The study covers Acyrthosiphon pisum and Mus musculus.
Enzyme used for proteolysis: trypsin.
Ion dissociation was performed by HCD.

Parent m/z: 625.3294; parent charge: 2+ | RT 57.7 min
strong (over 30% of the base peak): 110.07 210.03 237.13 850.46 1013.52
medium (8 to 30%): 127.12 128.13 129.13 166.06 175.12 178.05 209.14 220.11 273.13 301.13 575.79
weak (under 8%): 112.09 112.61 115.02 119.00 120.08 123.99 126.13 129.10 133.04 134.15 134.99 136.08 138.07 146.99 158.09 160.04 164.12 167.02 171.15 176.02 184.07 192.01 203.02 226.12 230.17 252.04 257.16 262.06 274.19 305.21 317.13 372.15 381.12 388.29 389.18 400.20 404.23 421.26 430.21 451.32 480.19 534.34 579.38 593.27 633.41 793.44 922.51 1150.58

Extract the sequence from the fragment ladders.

The precursor, m/z 625.3294 with charge state 2+, has neutral mass 1248.644 Da.

y ions in order from the C-terminus, measured from water plus a proton (19.018):
y1 175.12: +156.10 = R
y2 274.19: +99.07 = V
y3 421.26: +147.07 = F
y4 534.34: +113.08 = L/I
y5 633.41: +99.07 = V
y6 793.44: +160.03 = C(+57.02)
y7 850.46: +57.02 = G
y8 1013.52: +163.06 = Y
y9 1150.58: +137.06 = H
The last y ion falls 99.07 short of MH+, which corresponds to V

We read the b series from the N-terminus, starting from a proton (1.007):
b2 237.13: +236.12 = maybe H + V; order not shown
b3 400.20: +163.07 = Y

For the matched peptide, VHYGC[Carbamidomethyl]VIFVR, the calculated mass is 1248.644 Da. The ladders do not distinguish L from I.

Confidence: 99%
Annotated peaks: imm H (110.07), imm R-NH3 (112.09), imm F (120.08), imm C(cam) (133.04), imm Y (136.08), y1-NH3 (158.09), y1 (175.12), a2 (209.14), b2 (237.13), y2-NH3 (257.16), int HY-CO (273.13), y2 (274.19), int HY (301.13), int GC[Carbamidomethyl]V (317.13), int YGC[Carbamidomethyl] (381.12), b3 (400.20), y3-NH3 (404.23), y3 (421.26), int GC[Carbamidomethyl]VI (430.21), int YGC[Carbamidomethyl]V (480.19), y4 (534.34), y9++ (575.79), y5 (633.41), y6 (793.44), y7 (850.46), y8 (1013.52), y9 (1150.58)